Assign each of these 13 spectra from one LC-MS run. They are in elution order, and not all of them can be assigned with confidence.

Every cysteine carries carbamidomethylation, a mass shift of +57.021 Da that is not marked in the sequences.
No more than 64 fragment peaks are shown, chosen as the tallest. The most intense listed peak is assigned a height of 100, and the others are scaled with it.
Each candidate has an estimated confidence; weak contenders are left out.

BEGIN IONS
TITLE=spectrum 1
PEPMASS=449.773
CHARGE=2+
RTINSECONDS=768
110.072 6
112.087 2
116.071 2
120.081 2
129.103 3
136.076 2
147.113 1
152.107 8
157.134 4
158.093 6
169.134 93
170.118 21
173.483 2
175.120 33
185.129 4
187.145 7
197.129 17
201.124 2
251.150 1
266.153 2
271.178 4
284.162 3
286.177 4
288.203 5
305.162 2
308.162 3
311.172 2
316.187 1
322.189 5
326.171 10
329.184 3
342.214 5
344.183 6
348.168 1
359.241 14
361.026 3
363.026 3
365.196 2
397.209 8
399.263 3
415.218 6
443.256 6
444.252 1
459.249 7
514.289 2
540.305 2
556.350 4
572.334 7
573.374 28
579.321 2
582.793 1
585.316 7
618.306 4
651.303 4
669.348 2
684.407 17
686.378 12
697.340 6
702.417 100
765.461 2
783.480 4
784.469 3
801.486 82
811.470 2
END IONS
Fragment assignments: y1+ +R (175.120), y2+ +L (288.203), y3+ +A (359.241), y4+ +K(+86.04) (573.374), y5+ +E (702.417), y6+ +V (801.486), b2+ +PV (197.129), b3+ +E (326.171), b4+ +K(+86.04) (540.305), y1-NH3+ (158.093), y2-NH3+ (271.178), y3-NH3+ (342.214), y4-NH3+ (556.350), y5-H2O+ (684.407), y6-H2O+ (783.480), b3-H2O+ (308.162), a2+ (169.134), AL-CO internal (157.134), AL internal (185.129), K(+86.04)A internal (286.177), EK(+86.04)-CO internal (316.187), EK(+86.04) internal (344.183), EK(+86.04)A-H2O internal (397.209), K(+86.04)AL internal (399.263), EK(+86.04)A internal (415.218), VEK(+86.04)A internal (514.289), R-NH3 immonium (112.087)
Leading candidate: PVEK(+86.04)ALR
Estimated probability: 0.90
Chemical formula: C40H71N11O12; Calculated mass: 897.5284 Da; Bond coverage: 6 of 6

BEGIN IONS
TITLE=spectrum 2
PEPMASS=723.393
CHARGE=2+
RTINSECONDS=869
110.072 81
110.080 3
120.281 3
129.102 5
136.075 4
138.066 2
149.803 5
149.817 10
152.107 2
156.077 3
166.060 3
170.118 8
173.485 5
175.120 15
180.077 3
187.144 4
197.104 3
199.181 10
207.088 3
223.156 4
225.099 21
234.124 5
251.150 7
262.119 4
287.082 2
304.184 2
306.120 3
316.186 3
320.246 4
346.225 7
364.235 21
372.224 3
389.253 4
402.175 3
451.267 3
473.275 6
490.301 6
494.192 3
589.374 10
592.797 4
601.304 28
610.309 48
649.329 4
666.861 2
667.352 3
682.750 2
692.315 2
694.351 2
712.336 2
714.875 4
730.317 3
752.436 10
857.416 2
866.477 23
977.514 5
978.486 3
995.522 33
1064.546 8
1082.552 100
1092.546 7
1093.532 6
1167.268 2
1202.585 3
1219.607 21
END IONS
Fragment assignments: y1+ +R (175.120), y2+ +K(+86.04) (389.253), y3+ +T (490.301), y4+ +V (589.374), y5+ +Y (752.436), y6+ +N (866.477), y7+ +E (995.522), y8+ +S (1082.552), y9+ +H (1219.607), y9++ (610.309), y10++ +L (666.861), b3+ +LLH (364.235), b4+ +S (451.267), b6+ +EN (694.351), b7+ +Y (857.416), y2-NH3+ (372.224), y3-NH3+ (473.275), y7-H2O+ (977.514), y7-NH3+ (978.486), y8-H2O+ (1064.546), y9-NH3+ (1202.585), y9-H2O++ (601.304), b3-H2O+ (346.225), a2+ (199.181), parent-NH3++ (714.875), HS-CO internal (197.104), HS-H2O internal (207.088), LH-CO internal (223.156), HS internal (225.099), LH internal (251.150), TK(+86.04) internal (316.186), SENY internal (494.192), H immonium (110.072), Y immonium (136.075)
Leading candidate: LLHSENYVTK(+86.04)R
Estimated probability: 0.90
Chemical formula: C64H104N18O20; Calculated mass: 1444.7674 Da; Bond coverage: 10 of 10

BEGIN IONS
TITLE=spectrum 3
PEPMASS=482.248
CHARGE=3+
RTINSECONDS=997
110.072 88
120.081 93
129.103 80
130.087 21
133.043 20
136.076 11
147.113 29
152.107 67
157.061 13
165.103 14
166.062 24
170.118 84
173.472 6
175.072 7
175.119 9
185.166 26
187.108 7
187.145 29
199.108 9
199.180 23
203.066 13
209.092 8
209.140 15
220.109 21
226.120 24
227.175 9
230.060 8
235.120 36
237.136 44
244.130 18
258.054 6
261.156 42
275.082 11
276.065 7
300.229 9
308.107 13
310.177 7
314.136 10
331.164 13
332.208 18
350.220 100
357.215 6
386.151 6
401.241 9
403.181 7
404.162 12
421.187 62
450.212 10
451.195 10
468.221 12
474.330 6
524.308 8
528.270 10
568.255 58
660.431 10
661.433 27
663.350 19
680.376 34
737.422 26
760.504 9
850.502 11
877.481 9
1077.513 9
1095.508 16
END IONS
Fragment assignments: y1+ +K (147.113), y2+ +N (261.156), y3+ +C (421.187), y4+ +F (568.255), y8+ (1095.508), b3+ +LVH (350.220), b6+ +PTD (663.350), b7+ +K(+86.04) (877.481), y1-H2O+ (129.103), y1-NH3+ (130.087), y2-NH3+ (244.130), y3-NH3+ (404.162), y8-H2O+ (1077.513), b3-H2O+ (332.208), a2+ (185.166), PT internal (199.108), VH-CO internal (209.140), HP internal (235.120), VH internal (237.136), CN internal (275.082), FC internal (308.107), PTD internal (314.136), HPTD internal (451.195), PTDK(+86.04) internal (528.270), H immonium (110.072), F immonium (120.081), C(cam) immonium (133.043)
Leading candidate: LVHPTDK(+86.04)FCNK
Estimated probability: 0.90
Chemical formula: C64H101N17O19S; Calculated mass: 1443.7180 Da; Bond coverage: 6 of 10

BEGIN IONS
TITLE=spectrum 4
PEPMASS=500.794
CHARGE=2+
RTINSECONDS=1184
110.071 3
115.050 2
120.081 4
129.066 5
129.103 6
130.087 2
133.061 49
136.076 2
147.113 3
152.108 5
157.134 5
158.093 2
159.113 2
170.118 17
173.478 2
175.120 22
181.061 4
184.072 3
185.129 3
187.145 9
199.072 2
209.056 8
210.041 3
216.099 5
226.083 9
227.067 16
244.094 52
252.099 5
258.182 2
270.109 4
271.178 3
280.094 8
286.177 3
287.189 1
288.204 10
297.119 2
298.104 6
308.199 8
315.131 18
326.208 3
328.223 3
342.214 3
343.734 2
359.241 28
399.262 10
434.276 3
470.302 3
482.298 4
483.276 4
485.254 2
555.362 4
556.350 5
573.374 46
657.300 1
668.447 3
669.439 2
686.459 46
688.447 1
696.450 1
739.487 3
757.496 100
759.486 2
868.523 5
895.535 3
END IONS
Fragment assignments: y1+ +R (175.120), y2+ +L (288.204), y3+ +A (359.241), y4+ +K(+86.04) (573.374), y4++ (287.189), y5+ +L (686.459), y5++ (343.734), y6+ +A (757.496), b2+ +DQ (244.094), b3+ +A (315.131), y1-NH3+ (158.093), y2-NH3+ (271.178), y3-NH3+ (342.214), y4-H2O+ (555.362), y4-NH3+ (556.350), y7-NH3+ (868.523), b2-H2O+ (226.083), b2-NH3+ (227.067), b3-H2O+ (297.119), b3-NH3+ (298.104), a2+ (216.099), AL-CO internal (157.134), AL internal (185.129), K(+86.04)A-CO internal (258.182), K(+86.04)A internal (286.177), LK(+86.04) internal (328.223), ALK(+86.04) internal (399.262), ALK(+86.04)A internal (470.302)
Leading candidate: DQALK(+86.04)ALR
Estimated probability: 0.90
Chemical formula: C43H77N13O14; Calculated mass: 999.5713 Da; Bond coverage: 6 of 7

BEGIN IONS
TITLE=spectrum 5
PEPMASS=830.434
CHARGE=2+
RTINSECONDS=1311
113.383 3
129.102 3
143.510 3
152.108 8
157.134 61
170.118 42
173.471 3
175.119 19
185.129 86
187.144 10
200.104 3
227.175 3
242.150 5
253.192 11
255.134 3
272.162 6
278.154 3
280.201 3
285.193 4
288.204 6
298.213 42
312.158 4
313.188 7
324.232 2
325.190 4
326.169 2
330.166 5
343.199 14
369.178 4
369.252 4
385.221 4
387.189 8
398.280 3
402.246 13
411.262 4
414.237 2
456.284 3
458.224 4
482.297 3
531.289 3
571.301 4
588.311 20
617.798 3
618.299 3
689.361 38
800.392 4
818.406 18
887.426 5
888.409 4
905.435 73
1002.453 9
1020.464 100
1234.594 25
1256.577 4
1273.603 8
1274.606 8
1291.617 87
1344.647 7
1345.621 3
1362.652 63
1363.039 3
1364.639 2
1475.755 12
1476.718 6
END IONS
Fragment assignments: y1+ +R (175.119), y2+ +I (288.204), y3+ +N (402.246), y4+ +E (531.289), y5+ +G (588.311), y6+ +T (689.361), y7+ +E (818.406), y8+ +S (905.435), y9+ +D (1020.464), y10+ +K(+86.04) (1234.594), y10++ (617.798), y11+ +G (1291.617), y12+ +A (1362.652), b2+ +AL (185.129), b3+ +L (298.213), b4+ +A (369.252), y3-NH3+ (385.221), y7-H2O+ (800.392), y8-H2O+ (887.426), y8-NH3+ (888.409), y9-H2O+ (1002.453), y11-H2O+ (1273.603), y12-H2O+ (1344.647), y12-NH3+ (1345.621), b3-H2O+ (280.201), a2+ (157.134), LL internal (227.175), LAG internal (242.150), GK(+86.04) internal (272.162), K(+86.04)D internal (330.166), AGK(+86.04) internal (343.199), GK(+86.04)D internal (387.189), LAGK(+86.04) internal (456.284), AGK(+86.04)D internal (458.224), y10++ isotope (618.299), y11-H2O+ isotope (1274.606)
Leading candidate: ALLAGK(+86.04)DSETGENIR
Estimated probability: 0.90
Chemical formula: C69H118N20O27; Calculated mass: 1658.8475 Da; Bond coverage: 13 of 14

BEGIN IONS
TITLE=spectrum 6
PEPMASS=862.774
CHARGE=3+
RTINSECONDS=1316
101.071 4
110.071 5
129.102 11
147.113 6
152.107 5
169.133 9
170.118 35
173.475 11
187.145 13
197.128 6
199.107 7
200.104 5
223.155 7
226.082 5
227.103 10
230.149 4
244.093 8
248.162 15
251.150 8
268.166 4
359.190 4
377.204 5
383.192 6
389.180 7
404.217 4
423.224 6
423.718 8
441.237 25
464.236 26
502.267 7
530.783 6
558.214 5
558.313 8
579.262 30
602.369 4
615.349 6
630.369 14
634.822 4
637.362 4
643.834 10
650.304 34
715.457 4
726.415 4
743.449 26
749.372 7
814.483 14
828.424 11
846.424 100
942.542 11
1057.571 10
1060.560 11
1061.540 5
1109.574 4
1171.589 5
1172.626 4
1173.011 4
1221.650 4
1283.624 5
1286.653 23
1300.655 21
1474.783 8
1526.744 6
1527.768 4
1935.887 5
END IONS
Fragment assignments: y1+ +K (147.113), y2+ +T (248.162), y3+ +E (377.204), y4+ +S (464.236), y5+ +D (579.262), y6+ +A (650.304), y7+ +V (749.372), y8+ +P (846.424), y8++ (423.718), y9+ +K(+86.04) (1060.560), y9++ (530.783), y11+ +PE (1286.653), y11++ (643.834), b5+ (630.369), b6+ +I (743.449), b7+ +A (814.483), b8+ +Q (942.542), b9+ +D (1057.571), b11+ +NE (1300.655), b13+ +PE (1526.744), y1-H2O+ (129.102), y2-H2O+ (230.149), y3-H2O+ (359.190), y8-H2O+ (828.424), y11-H2O++ (634.822), b6-NH3+ (726.415), b11-NH3+ (1283.624), a5+ (602.369), a6+ (715.457), PV-CO internal (169.133), PV internal (197.128), EP-CO internal (199.107), AQ internal (200.104), EP internal (227.103), QD internal (244.093), PVA internal (268.166), PVAD internal (383.192), PYQ internal (389.180), PEK(+86.04)-H2O internal (423.224), PEK(+86.04) internal (441.237), PYQL internal (502.267), PYQLI internal (615.349), PEK(+86.04)PV internal (637.362), Q immonium (101.071)
Leading candidate: KPYQLIAQDNEPEK(+86.04)PVADSETK
Estimated probability: 0.90
Chemical formula: C113H180N28O41; Calculated mass: 2585.2861 Da; Bond coverage: 15 of 21

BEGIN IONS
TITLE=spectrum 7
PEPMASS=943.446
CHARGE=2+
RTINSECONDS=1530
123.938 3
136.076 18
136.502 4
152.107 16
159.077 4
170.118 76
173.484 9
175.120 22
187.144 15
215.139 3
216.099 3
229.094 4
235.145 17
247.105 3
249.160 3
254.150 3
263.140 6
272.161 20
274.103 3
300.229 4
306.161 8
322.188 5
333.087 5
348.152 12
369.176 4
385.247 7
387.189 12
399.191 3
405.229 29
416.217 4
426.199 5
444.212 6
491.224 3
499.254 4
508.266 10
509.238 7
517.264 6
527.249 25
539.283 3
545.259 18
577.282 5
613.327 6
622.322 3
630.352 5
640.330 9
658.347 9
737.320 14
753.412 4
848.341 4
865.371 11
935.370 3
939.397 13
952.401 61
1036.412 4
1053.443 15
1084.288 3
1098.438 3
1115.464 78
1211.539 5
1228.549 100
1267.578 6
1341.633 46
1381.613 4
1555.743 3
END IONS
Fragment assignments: y1+ +R (175.120), y2+ +M (306.161), y3+ +V (405.229), y5+ +GD (577.282), y7+ +QC (865.371), y8+ +S (952.401), y9+ +Y (1115.464), y10+ +L (1228.549), y11+ +I (1341.633), b2+ +TG (159.077), b3+ +D (274.103), b5+ +GK(+86.04) (545.259), b6+ +I (658.347), y7-NH3+ (848.341), y8-NH3+ (935.370), y9-NH3+ (1098.438), b5-H2O+ (527.249), b6-H2O+ (640.330), b7-H2O+ (753.412), a5+ (517.264), a6+ (630.352), SQ internal (216.099), GK(+86.04) internal (272.161), CGD internal (333.087), GK(+86.04)I internal (385.247), DGK(+86.04) internal (387.189), GDGK(+86.04) internal (444.212), Y immonium (136.076)
Leading candidate: TGDGK(+86.04)ILYSQCGDVMR
Estimated probability: 0.90
Chemical formula: C78H128N22O28S2; Calculated mass: 1884.8710 Da; Bond coverage: 11 of 15

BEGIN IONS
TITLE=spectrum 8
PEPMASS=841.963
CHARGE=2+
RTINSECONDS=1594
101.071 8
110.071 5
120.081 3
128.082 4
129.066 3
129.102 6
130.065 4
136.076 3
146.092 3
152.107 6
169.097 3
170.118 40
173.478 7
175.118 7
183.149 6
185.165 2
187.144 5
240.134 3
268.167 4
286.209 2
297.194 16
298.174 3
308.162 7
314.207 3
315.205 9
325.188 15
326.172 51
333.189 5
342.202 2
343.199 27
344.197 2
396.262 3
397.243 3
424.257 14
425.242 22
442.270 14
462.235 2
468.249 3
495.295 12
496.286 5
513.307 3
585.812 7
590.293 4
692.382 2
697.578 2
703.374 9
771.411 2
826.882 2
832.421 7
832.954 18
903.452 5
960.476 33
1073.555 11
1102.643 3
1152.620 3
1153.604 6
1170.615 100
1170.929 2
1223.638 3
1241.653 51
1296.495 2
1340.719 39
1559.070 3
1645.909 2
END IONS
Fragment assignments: y1+ +R (175.118), y3+ +SA (333.189), y4+ +E (462.235), y5+ +Q (590.293), y6+ +L (703.374), y7+ +E (832.421), y8+ +A (903.452), y9+ +G (960.476), y10+ +L (1073.555), y11+ +P (1170.615), y11++ (585.812), y12+ +A (1241.653), y13+ +V (1340.719), b2+ +QK(+86.04) (343.199), b3+ +V (442.270), b4+ +A (513.307), y11-H2O+ (1152.620), y11-NH3+ (1153.604), y12-H2O+ (1223.638), b2-H2O+ (325.188), b2-NH3+ (326.172), b3-H2O+ (424.257), b3-NH3+ (425.242), b4-H2O+ (495.295), b4-NH3+ (496.286), a1+ (101.071), a2+ (315.205), parent-H2O++ (832.954), GA internal (129.066), AP internal (169.097), VAP internal (268.167), K(+86.04)V internal (314.207), PLGAE internal (468.249)
Leading candidate: QK(+86.04)VAPLGAELQESAR
Estimated probability: 0.90
Chemical formula: C72H123N21O25; Calculated mass: 1681.8999 Da; Bond coverage: 12 of 14

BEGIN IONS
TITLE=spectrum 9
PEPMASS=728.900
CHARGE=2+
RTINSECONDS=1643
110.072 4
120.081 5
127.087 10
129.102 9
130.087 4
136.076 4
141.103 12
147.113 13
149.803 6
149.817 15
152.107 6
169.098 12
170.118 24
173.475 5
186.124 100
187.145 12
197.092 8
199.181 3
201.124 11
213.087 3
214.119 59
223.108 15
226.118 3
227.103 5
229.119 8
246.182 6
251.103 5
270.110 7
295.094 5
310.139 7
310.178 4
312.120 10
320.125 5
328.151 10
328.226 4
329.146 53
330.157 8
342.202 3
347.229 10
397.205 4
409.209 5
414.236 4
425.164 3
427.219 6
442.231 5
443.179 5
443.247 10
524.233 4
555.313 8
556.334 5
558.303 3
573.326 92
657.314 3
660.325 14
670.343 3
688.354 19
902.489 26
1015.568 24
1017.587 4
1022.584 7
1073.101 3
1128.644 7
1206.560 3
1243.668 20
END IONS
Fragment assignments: y1+ +K (147.113), y2+ +V (246.182), y3+ +T (347.229), y5+ +PE (573.326), y6+ +D (688.354), y7+ +K(+86.04) (902.489), y8+ +L (1015.568), y9+ +I (1128.644), y10+ +D (1243.668), b2+ +NV (214.119), b3+ +D (329.146), b4+ +I (442.231), b5+ +L (555.313), y1-H2O+ (129.102), y1-NH3+ (130.087), y6-H2O+ (670.343), b2-NH3+ (197.092), b3-NH3+ (312.120), a2+ (186.124), a4+ (414.236), TV internal (201.124), DP internal (213.087), PE internal (227.103), DI internal (229.119), PET-H2O internal (310.139), PET internal (328.151), LK(+86.04) internal (328.226), DIL internal (342.202), K(+86.04)DP internal (427.219), DPET internal (443.179), DILK(+86.04) internal (556.334)
Leading candidate: NVDILK(+86.04)DPETVK
Estimated probability: 0.90
Chemical formula: C64H109N15O23; Calculated mass: 1455.7821 Da; Bond coverage: 9 of 11

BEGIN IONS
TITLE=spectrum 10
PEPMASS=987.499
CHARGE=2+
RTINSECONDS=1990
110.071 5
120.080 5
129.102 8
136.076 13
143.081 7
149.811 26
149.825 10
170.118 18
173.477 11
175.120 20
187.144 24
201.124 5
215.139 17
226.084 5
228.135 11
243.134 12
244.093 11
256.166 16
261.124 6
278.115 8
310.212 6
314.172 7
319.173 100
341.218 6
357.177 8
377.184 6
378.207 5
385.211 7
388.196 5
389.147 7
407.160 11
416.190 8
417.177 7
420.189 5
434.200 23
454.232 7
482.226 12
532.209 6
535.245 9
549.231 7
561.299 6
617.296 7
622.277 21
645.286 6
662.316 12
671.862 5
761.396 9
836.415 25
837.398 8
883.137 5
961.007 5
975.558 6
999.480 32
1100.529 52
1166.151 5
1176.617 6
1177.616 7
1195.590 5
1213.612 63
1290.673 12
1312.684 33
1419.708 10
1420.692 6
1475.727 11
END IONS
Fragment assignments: y1+ +R (175.120), y3+ +GS (319.173), y4+ +D (434.200), y5+ +T (535.245), y6+ +S (622.277), y7+ +K(+86.04) (836.415), y8+ +Y (999.480), y9+ +T (1100.529), y10+ +L (1213.612), y11+ +V (1312.684), y12+ +Y (1475.727), b2+ +AA (143.081), b3+ +I (256.166), b4+ +E (385.211), b6+ +NY (662.316), b7+ +V (761.396), y4-H2O+ (416.190), y4-NH3+ (417.177), y10-H2O+ (1195.590), b5-NH3+ (482.226), b6-NH3+ (645.286), LT-CO internal (187.144), LT internal (215.139), EN-H2O internal (226.084), IE internal (243.134), EN internal (244.093), NY internal (278.115), AIE internal (314.172), IEN internal (357.177), NYV internal (377.184), ENY-H2O internal (389.147), ENY internal (407.160), Y immonium (136.076)
Leading candidate: AAIENYVLTYK(+86.04)STDGSR
Estimated probability: 0.90
Chemical formula: C86H136N22O31; Calculated mass: 1972.9742 Da; Bond coverage: 14 of 16

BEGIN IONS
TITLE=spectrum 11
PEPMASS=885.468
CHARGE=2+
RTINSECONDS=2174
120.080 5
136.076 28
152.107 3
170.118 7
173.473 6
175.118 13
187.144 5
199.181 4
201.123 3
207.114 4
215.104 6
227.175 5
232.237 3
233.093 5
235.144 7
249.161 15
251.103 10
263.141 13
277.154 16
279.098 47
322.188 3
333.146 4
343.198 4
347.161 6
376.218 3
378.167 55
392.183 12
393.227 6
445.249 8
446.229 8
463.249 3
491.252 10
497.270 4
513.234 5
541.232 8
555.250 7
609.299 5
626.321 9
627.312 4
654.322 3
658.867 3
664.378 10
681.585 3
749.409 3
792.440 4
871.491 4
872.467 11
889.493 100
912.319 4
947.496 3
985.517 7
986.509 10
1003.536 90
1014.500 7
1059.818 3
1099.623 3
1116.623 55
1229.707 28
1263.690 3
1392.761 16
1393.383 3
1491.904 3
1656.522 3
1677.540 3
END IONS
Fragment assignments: y1+ +R (175.118), y2+ +F (322.188), y3+ +A (393.227), y5+ +GK(+86.04) (664.378), y6+ +Q (792.440), y7+ +P (889.493), y7++ (445.249), y8+ +N (1003.536), y9+ +I (1116.623), y10+ +L (1229.707), y11+ +Y (1392.761), b2+ +YD (279.098), b3+ +V (378.167), b4+ +Y (541.232), b5+ +L (654.322), y7-NH3+ (872.467), y8-NH3+ (986.509), a2+ (251.103), a4+ (513.234), a5+ (626.321), LI-CO internal (199.181), DV internal (215.104), LI internal (227.175), VY-CO internal (235.144), YL-CO internal (249.161), VY internal (263.141), YL internal (277.154), GK(+86.04)A internal (343.198), DVYL internal (491.252), PQGK(+86.04) internal (497.270), F immonium (120.080), Y immonium (136.076)
Leading candidate: YDVYLINPQGK(+86.04)AFR
Estimated probability: 0.90
Chemical formula: C83H124N20O23; Calculated mass: 1768.9148 Da; Bond coverage: 11 of 13

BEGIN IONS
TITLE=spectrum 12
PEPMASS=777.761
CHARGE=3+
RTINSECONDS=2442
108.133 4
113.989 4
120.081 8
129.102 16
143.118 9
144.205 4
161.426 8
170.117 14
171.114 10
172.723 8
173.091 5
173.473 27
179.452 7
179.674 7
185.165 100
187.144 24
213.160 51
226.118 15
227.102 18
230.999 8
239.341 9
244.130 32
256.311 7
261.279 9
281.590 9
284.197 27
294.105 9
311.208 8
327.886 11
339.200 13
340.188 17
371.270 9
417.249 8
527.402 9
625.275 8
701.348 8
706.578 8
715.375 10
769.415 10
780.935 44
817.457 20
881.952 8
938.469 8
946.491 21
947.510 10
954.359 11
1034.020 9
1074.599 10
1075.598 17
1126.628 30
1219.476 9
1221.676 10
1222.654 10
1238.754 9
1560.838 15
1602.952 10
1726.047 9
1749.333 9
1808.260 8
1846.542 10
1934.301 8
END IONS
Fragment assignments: y4+ (417.249), y6+ +WK(+86.04) (817.457), y7+ +E (946.491), y8+ +K (1074.599), y9+ +F (1221.676), y12+ +PEL (1560.838), y12++ (780.935), y14++ +SD (881.952), b2+ +IV (213.160), b3+ +A (284.197), y1-H2O+ (129.102), a2+ (185.165), AAT-H2O internal (226.118), AAT internal (244.130), PEL internal (340.188), F immonium (120.081)
Leading candidate: IVAATLSDPELFKEWK(+86.04)GNVK
Estimated probability: 0.40

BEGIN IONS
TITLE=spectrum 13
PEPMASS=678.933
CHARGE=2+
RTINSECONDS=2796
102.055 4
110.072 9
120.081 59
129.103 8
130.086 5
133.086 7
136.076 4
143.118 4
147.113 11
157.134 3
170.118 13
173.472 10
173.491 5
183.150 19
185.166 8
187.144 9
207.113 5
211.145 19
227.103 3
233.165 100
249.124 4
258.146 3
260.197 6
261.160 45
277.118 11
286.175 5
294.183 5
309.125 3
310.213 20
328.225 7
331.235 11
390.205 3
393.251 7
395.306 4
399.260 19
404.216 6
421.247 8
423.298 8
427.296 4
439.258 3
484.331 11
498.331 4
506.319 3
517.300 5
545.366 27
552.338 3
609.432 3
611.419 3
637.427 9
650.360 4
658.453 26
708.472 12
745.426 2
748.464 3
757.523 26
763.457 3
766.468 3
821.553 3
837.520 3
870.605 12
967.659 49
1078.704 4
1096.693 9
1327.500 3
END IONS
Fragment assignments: y1+ +K (147.113), y2+ +L (260.197), y3+ +A (331.235), y4+ +K(+86.04) (545.366), y5+ +I (658.453), y6+ +V (757.523), y7+ +L (870.605), y8+ +P (967.659), y8++ (484.331), y9+ +E (1096.693), b2+ +LF (261.160), b3+ +E (390.205), y1-H2O+ (129.103), y1-NH3+ (130.086), y7-NH3++ (427.296), a2+ (233.165), PL-CO internal (183.150), PL internal (211.145), EP internal (227.103), FE-CO internal (249.124), FE internal (277.118), K(+86.04)A internal (286.175), PLV internal (310.213), IK(+86.04) internal (328.225), IK(+86.04)A internal (399.260), PLVI internal (423.298), EPLV internal (439.258), VIK(+86.04)A internal (498.331), PLVIK(+86.04) internal (637.427), PLVIK(+86.04)A internal (708.472), E immonium (102.055), F immonium (120.081)
Leading candidate: LFEPLVIK(+86.04)ALK
Estimated probability: 0.90
Chemical formula: C67H113N13O16; Calculated mass: 1355.8428 Da; Bond coverage: 9 of 10

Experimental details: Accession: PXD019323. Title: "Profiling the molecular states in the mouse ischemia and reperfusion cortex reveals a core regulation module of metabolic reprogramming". Organism(s): Mus musculus. Brain tissue lysed in 8 M urea, reduced, alkylated, trypsin digested; lactylpeptides enriched with pan anti-lactyllysine antibody beads; nanoLC (EASY-nLC 1000, 15 cm C18) on Q Exactive Plus, DDA top 12. The protein sample was treated with trypsin for digestion. Instrument: Q Exactive Plus, HCD.